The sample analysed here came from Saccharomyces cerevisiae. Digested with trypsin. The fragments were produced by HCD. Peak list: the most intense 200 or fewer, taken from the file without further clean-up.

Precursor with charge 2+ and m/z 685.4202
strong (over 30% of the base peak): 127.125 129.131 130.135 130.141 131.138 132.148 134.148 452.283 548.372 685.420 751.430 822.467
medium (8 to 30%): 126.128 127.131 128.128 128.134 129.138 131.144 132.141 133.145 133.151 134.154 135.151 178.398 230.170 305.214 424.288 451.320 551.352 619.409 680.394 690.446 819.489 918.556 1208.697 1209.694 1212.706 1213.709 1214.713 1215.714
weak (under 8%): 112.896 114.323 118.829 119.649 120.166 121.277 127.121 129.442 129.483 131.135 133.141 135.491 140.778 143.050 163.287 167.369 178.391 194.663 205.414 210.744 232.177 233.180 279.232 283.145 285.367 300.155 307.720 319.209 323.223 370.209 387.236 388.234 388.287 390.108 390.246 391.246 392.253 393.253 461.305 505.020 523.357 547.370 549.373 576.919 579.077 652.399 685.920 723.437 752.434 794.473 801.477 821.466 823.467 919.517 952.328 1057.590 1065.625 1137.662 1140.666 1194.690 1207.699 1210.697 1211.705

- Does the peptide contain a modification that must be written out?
  Yes; a TMTpro tag on the N-terminus and a TMTpro tag on K7.

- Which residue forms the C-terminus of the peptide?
  Lysine (K).

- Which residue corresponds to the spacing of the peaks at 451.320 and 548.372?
  gap=97.052; residue=proline (P); residue mass=97.053

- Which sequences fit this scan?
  {"(+304.21)-FVEAAPK(+304.21)": "99%"}

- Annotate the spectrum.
  126.128 (reporter); 127.121 (reporter); 127.125 (reporter); 127.131 (reporter); 128.128 (reporter); 128.134 (reporter); 129.131 (reporter); 129.138 (reporter); 130.135 (reporter); 130.141 (reporter); 131.135 (reporter); 131.138 (reporter); 131.144 (reporter); 132.141 (reporter); 132.148 (reporter); 133.141 (reporter); 133.145 (reporter); 133.151 (reporter); 134.148 (reporter); 134.154 (reporter); 135.151 (reporter); 300.155 (internal VEA); 305.214 (intact tag); 424.288 (a1); 451.320 (y1); 452.283 (b1); 523.357 (a2); 548.372 (y2); 549.373 (y2 isotope); 551.352 (b2); 619.409 (y3); 652.399 (a3); 680.394 (b3); 685.420 (parent^2+); 685.920 (parent^2+ isotope); 690.446 (y4); 723.437 (a4); 751.430 (b4); 752.434 (b4 isotope); 794.473 (a5); 801.477 (y5-H2O); 819.489 (y5); 822.467 (b5); 823.467 (b5 isotope); 918.556 (y6); 919.517 (b6)